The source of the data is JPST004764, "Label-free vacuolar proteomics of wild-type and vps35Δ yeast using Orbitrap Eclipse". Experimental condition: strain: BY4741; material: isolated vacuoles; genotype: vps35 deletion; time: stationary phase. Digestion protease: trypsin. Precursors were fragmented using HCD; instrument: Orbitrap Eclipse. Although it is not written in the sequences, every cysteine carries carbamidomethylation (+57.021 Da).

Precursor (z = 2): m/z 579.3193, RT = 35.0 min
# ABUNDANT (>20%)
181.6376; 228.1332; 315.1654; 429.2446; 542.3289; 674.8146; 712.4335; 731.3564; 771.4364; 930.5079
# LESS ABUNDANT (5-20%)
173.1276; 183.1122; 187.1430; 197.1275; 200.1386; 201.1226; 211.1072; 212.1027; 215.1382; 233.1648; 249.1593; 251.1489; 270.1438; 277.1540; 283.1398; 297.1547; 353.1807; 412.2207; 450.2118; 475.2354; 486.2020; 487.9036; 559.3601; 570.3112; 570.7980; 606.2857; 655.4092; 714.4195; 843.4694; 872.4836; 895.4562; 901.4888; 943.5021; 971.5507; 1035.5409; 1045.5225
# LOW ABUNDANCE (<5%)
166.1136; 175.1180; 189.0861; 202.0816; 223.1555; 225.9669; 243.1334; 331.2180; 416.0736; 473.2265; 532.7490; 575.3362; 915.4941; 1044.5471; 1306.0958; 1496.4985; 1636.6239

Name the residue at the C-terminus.
Residue: lysine (K).

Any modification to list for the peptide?
No.

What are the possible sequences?
- LNSMGLIPNAK | almost certain

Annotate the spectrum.
200.1386: a2
201.1226: y2-NH3
202.0816: internal-NS
211.1072: b2-NH3
212.1027: internal-PN
228.1332: b2
283.1398: internal-PNA
297.1547: b3-H2O
315.1654: b3
412.2207: y4-NH3
429.2446: y4
486.2020: b5-NH3
542.3289: y5
570.3112: precursor-H2O++
655.4092: y6
712.4335: y7
843.4694: y8
930.5079: y9
1044.5471: y10

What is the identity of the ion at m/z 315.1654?
The ion b3 gives the peak at m/z 315.1654; it corresponds to the first 3 residues (LNS), charge 1+.